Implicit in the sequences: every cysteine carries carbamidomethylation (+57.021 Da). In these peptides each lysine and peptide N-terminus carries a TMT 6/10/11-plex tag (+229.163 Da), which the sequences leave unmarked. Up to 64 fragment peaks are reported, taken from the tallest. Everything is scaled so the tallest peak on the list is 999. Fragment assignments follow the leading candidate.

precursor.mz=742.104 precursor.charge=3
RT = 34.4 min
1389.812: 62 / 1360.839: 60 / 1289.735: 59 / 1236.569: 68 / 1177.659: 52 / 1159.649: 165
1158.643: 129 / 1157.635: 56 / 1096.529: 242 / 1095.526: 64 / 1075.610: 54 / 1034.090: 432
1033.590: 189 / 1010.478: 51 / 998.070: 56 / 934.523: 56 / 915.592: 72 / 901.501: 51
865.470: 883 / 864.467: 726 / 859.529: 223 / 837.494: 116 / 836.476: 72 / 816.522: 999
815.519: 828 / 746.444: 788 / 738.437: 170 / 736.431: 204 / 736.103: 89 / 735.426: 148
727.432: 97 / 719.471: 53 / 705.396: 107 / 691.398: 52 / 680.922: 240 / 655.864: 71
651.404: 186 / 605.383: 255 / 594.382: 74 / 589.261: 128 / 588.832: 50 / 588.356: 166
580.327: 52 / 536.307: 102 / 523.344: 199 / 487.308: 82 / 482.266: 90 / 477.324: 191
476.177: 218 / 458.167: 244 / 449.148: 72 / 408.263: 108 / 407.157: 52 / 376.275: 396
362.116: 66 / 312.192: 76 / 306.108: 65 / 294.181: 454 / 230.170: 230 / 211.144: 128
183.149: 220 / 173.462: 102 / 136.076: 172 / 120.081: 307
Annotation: -
Ranked matches: no peptide assigned

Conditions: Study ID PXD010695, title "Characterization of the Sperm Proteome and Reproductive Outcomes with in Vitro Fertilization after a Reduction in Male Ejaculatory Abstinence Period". Species sampled: Homo sapiens. Experimental condition: material: sperm from semen; clinical group: normal. Proteins were cut into peptides with trypsin. For these measurements the instrument was Orbitrap Fusion and fragmentation was done by HCD.